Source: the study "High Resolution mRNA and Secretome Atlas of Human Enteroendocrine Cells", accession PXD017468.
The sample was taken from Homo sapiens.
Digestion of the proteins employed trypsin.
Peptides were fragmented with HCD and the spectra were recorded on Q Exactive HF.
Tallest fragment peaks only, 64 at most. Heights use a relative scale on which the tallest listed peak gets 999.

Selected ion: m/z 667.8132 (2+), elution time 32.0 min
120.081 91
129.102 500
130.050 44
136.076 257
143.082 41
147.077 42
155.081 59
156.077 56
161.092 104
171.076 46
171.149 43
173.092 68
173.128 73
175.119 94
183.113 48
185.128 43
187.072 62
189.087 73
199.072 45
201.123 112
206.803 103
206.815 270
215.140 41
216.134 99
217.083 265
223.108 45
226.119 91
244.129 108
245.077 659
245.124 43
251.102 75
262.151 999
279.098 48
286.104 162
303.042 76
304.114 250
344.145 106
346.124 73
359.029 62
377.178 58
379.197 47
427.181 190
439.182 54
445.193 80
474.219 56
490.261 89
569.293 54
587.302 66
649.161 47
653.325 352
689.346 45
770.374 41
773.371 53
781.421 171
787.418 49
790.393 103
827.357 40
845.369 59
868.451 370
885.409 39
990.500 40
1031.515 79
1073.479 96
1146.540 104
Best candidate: TSDYSKYLDSR
Assignment confidence: 90%
Calculated mass: 1333.6150 Da; Precursor mass error: -2.4 ppm; Share of listed intensity explained: 48%; Backbone bonds with an ion: 9 of 10; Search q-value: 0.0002; Protein: Pro-glucagon (GCG, P01275); Position in protein: 59-69; Measured neutral mass: 1333.612 Da; Cleavage: one end was not made by the enzyme
Fragment matches:
m/z 136.076: immonium Y
m/z 161.092: a2
m/z 171.076: b2-H2O
m/z 175.119: y1
m/z 189.087: b2
m/z 216.134: int(SK)
m/z 223.108: int(YS-CO)
m/z 245.124: y2-NH3
m/z 251.102: int(YS)
m/z 262.151: y2
m/z 279.098: int(DY)
m/z 286.104: b3-H2O
m/z 304.114: b3
m/z 377.178: y3
m/z 379.197: int(YSK)
m/z 490.261: y4
m/z 653.325: y5
m/z 781.421: y6
m/z 827.357: b7-H2O
m/z 845.369: b7
m/z 868.451: y7
m/z 1031.515: y8
m/z 1073.479: b9
m/z 1146.540: y9